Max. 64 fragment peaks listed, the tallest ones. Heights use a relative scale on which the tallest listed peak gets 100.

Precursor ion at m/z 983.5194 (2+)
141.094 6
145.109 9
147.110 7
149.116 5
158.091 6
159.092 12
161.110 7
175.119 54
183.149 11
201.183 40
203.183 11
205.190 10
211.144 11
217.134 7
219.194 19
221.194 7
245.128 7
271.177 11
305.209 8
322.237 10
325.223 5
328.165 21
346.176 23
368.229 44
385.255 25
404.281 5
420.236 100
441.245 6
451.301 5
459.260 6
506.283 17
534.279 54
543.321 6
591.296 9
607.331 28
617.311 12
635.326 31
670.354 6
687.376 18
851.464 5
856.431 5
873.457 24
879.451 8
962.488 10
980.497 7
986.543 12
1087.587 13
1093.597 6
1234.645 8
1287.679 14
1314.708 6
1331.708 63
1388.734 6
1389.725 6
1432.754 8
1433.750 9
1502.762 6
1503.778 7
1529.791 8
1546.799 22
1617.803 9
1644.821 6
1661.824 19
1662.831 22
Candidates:
- (itraq8)-DNTPFTIWGSGTPLR 0.99
Mods: an iTRAQ 8-plex tag on the N-terminus
Calculated mass: 1965.0263 Da
Precursor error: -1.0 ppm
Matched intensity: 75%
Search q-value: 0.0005
Protein match: GDP-L-fucose synthase (PTTT1_LOCUS42649, A0A8J9TCS7)
Residues: 191-205
Neutral mass: 1965.024 Da
Order not shown by the fragments: G9-S10, G11-T12, P13-L14
Fragment ions:
175.12  y1
385.26  y3
543.32  y5
687.38  y7
873.46  y8
986.54  y9
1087.59  y10
1234.65  y11
1331.71  y12
1432.75  y13
1546.80  y14
420.24  b1
534.28  b2
635.33  b3
879.45  b5
980.50  b6
158.09  y1-NH3
271.18  y2-NH3
368.23  y3-NH3
670.35  y7-NH3
856.43  y8-NH3
617.31  b3-H2O
962.49  b6-H2O
1661.82  b13-NH3
506.28  a2
607.33  a3
183.15  int PL-CO
211.14  int PL
217.13  int PF-CO
245.13  int PF
328.17  int TPF-H2O
346.18  int TPF
459.26  int PFTI
159.09  imm. W
1433.75  y13 iso1
1662.83  b13-NH3 iso1

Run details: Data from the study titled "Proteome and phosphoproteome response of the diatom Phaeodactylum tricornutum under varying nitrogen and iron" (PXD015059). Source organism: Phaeodactylum tricornutum. Sample conditions: material: cells. The proteins underwent trypsin digestion. Instrument for these spectra: LTQ Orbitrap Velos.